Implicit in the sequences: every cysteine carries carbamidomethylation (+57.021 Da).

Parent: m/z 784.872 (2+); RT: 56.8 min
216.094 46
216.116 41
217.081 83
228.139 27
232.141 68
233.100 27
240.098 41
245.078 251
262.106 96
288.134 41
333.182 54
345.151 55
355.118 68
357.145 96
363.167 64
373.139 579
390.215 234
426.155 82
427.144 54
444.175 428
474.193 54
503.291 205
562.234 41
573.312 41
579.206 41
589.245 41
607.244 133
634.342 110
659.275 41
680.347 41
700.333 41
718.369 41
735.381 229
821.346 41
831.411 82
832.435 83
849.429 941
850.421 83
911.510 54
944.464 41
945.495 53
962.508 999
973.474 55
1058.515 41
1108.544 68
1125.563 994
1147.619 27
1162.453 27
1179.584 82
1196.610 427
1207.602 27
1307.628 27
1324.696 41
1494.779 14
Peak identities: 217.081 [a2], 232.141 [y2], 245.078 [b2], 333.182 [y3], 355.118 [b3-H2O], 363.167 [int QAY], 373.139 [b3], 390.215 [y4], 426.155 [b4-H2O], 427.144 [b4-NH3], 444.175 [b4], 503.291 [y5], 607.244 [b5], 634.342 [y6], 718.369 [y7-NH3], 735.381 [y7], 831.411 [y8-H2O], 849.429 [y8], 945.495 [y9-NH3], 962.508 [y9], 1108.544 [y10-NH3], 1125.563 [y10], 1179.584 [y11-NH3], 1196.610 [y11], 1307.628 [y12-NH3]
Best candidate: DEQAYINTMIGTGR
Conf.: near certain
Other contenders: n/a
Theoretical neutral mass: 1567.7301 Da
Share of listed intensity explained: 83%
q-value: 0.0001
Protein match: C-type lectin domain-containing protein (GSONMT00026718001, A0A060YM22)
Protein positions: 329-342
Organism: Oncorhynchus mykiss
Observed mass: 1567.729 Da

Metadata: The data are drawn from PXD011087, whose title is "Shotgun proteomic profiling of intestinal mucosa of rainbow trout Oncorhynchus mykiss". The sample material stems from Oncorhynchus mykiss. The sample: material: posterior intestinal mucosa; treatment: Yersinia ruckeri biotype 1 (CSF007-82) bath exposure; time: 3 days post exposure; extract: FASP tryptic digest. Proteolysis: trypsin. Recorded on TripleTOF 5600.